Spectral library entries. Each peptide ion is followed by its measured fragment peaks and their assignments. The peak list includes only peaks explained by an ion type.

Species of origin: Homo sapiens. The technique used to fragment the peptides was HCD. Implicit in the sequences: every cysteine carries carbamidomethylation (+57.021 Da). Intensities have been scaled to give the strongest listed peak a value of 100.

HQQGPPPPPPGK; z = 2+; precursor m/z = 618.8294
101.0714 7 imm(Q)
110.0717 55 imm(H)
129.1021 7 y1-H2O
147.1131 11 y1
249.0986 12 b2-NH3
266.1256 42 b2
301.1874 24 y3
323.1591 100 b6++
371.6857 29 b7++
376.1729 8 b3-H2O
380.2299 5 y4-H2O
398.2404 89 y4
420.2104 6 b8++
451.2050 23 b4
495.2937 49 y5
548.2549 10 b5
592.3467 49 y6
645.3106 7 b6
742.3609 5 b7
786.4481 20 y8
839.4135 19 b8
843.4719 28 y9
954.5047 10 y10-NH3
971.5266 10 y10
Est. probability: 99%

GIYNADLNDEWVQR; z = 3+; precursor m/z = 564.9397
101.0715 3 imm(Q)
102.0555 21 imm(E)
136.0759 100 imm(Y)
143.1182 56 a2
158.0927 8 y1-NH3
159.0767 41 internal AD-CO
159.0920 54 imm(W)
171.1131 15 b2
175.1193 36 y1
186.0880 8 internal NA
187.0718 30 internal AD
200.1400 2 internal LN-CO
201.1235 10 internal DL-CO
217.0823 2 internal DE-CO
228.1347 7 internal LN
229.1190 3 internal DL
230.0776 6 internal ND
245.0773 2 internal DE
250.1191 2 internal YN-CO
278.1142 27 internal YN
286.1523 21 y2-NH3
301.1147 7 internal NAD
303.1782 30 y2
343.1634 2 internal DLN
349.1523 3 internal YNA
359.1194 2 internal NDE
385.2208 3 y3-NH3
402.2465 75 y3
431.1585 3 internal DEW
464.1791 9 internal YNAD
519.2578 7 b5
571.2973 3 y4-NH3
588.3260 79 y4
634.2836 3 b6
699.3604 13 y5-H2O
717.3692 31 y5
832.3962 27 y6
929.4128 6 y7-NH3
946.4384 22 y7
1042.5005 3 y8-NH3
1059.5205 7 y8
1174.5469 8 y9
1245.5808 7 y10
Est. probability: 99%

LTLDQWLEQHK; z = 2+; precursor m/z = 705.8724
110.0720 17 imm(H)
129.1025 6 y1-H2O
130.0863 5 y1-NH3
147.1128 20 y1
187.1442 95 a2
197.1284 41 b2-H2O
201.1236 7 internal LD-CO
215.1392 92 b2
229.1173 7 internal LD
244.0939 13 internal DQ
266.1606 24 y2-H2O
284.1715 53 y2
310.2147 27 b3-H2O
330.1667 17 internal TLD
357.1769 22 internal LDQ
394.2198 18 y3-H2O
395.2045 17 y3-NH3
412.2291 25 y3
430.1700 6 internal DQW
443.2505 20 b4
475.7458 8 y7-H2O++
523.2643 24 y4-H2O
541.2733 68 y4
542.2675 40 y8++
543.2583 16 internal LDQW
553.2960 6 b5-H2O
571.3049 8 b5
590.2933 5 y9-NH3++
598.8073 57 y9++
636.3456 4 y5-H2O
640.8239 7 y10-NH3++
649.3304 53 y10++
654.3589 100 y5
696.8638 17 precursor-H2O++
757.3860 9 b6
823.4072 7 y6-NH3
840.4372 86 y6
950.4904 14 y7-H2O
951.4712 45 y7-NH3
968.4982 39 y7
1065.5172 16 y8-H2O
1066.5057 6 y8-NH3
1083.5238 100 y8
1196.5989 67 y9
Est. probability: 99%

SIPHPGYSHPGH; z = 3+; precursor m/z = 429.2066
110.0714 27 imm(H)
138.0662 1 y1-H2O
155.0811 3 internal PG
156.0765 22 y1
173.1282 94 a2
201.1233 6 b2
207.1237 13 internal PH-CO
213.0977 5 y2
235.1185 100 internal PH
292.1404 2 y3-H2O
310.1502 28 y3
318.1440 2 internal PGY
330.1500 3 y9+++
362.5022 2 y10+++
405.1776 1 internal PGYS
417.1880 2 y8-H2O++
426.1928 14 y8++
445.1827 2 internal GYSH
447.2111 2 y4
485.7165 2 y9-H2O++
494.7232 2 y9++
534.2430 3 y5
542.2352 27 internal PGYSH
639.2897 2 internal PHPGYS
679.2949 2 y6-H2O
754.3240 7 y7
833.3630 2 y8-H2O
851.3779 41 y8
Est. probability: 99%

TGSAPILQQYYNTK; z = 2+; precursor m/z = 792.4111
129.1027 26 y1-H2O
130.0867 15 y1-NH3
131.0821 9 a2
136.0761 20 imm(Y)
147.1136 6 y1
159.0773 35 b2
169.0986 4 internal AP
183.1502 67 internal PI-CO
198.0878 3 internal NT-H2O
211.1456 41 internal PI
216.0979 5 internal NT
228.0993 100 b3-H2O
242.1509 4 internal LQ
246.1093 28 b3
248.1618 5 y2
282.1812 4 internal API
299.1363 35 b4-H2O
317.1481 4 b4
324.2289 9 internal PIL
327.1360 4 internal YY
345.1783 4 y3-NH3
362.2043 19 y3
452.2859 6 internal PILQ
525.2685 24 y4
688.3325 34 y5
799.3685 17 y6-NH3
816.3913 6 y6
944.4493 21 y7
1039.5344 6 y8-H2O
1267.6830 35 y10
Est. probability: 99%